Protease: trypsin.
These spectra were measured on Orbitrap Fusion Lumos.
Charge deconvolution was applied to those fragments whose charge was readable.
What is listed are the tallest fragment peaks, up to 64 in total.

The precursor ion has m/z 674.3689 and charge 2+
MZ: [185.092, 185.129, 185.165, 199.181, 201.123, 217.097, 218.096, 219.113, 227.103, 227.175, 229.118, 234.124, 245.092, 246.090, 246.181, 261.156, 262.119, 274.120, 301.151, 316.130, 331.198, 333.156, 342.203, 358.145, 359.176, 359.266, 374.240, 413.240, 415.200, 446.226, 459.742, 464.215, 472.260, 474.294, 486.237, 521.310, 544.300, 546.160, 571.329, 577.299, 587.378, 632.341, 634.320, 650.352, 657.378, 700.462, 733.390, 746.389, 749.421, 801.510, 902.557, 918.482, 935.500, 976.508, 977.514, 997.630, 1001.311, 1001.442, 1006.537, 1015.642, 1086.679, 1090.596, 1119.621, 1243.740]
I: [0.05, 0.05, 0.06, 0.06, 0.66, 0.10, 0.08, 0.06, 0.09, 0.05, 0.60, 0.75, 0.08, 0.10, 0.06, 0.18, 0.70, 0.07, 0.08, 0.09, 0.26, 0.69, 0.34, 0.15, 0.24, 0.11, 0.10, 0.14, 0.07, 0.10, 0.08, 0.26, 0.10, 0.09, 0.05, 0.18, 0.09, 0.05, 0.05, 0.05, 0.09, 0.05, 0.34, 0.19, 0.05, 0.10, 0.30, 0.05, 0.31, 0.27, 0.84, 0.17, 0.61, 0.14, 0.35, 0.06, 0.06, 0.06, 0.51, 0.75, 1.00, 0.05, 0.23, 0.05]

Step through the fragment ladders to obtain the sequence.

Taking the precursor at m/z 674.3689 with its charge of 2+, we get a neutral mass of 1346.723 Da.

y ladder as read from the C-terminus, with water plus a proton (19.018) as the base:
y2 261.156: +242.138 = possibly E + L/I, or K + N
y3 374.240: +113.084 = L/I
y4 521.310: +147.070 = F
y5 650.352: +129.042 = E
y6 749.421: +99.069 = V
y7 935.500: +186.079 = W
y8 1006.537: +71.037 = A
y9 1119.621: +113.084 = L/I
Delta (MH+ - last y): 228.11 = possibly D + L/I, or E + V, or M + P

Here is the b series, read from the N-terminus and starting from a proton (1.007):
b2 229.118: +228.111 = possibly D + L/I, or E + V, or M + P
b3 342.203: +113.085 = L/I
b4 413.240: +71.037 = A

Combined: <gap 228.111>LAWVEFL<gap 242.138>. These steps give only the mass of each gap. Read L as L or I.

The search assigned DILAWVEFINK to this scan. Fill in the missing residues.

228.111 Da is DI, whose residues add up to 228.111.
242.138 Da is NK, whose residues add up to 242.138.
Whole peptide: calculated 1346.723 Da, measured 1346.723.

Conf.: very high
Matched peaks: a2 201.12; b2 229.12; y2 261.16; b3 342.20; y3 374.24; b4 413.24; internal WVE 415.20; y7-17^2 459.74; internal AWVE 486.24; y4 521.31; y5-18 632.34; y5 650.35; y6 749.42; y7-17 918.48; y7 935.50; y8 1006.54; y9 1119.62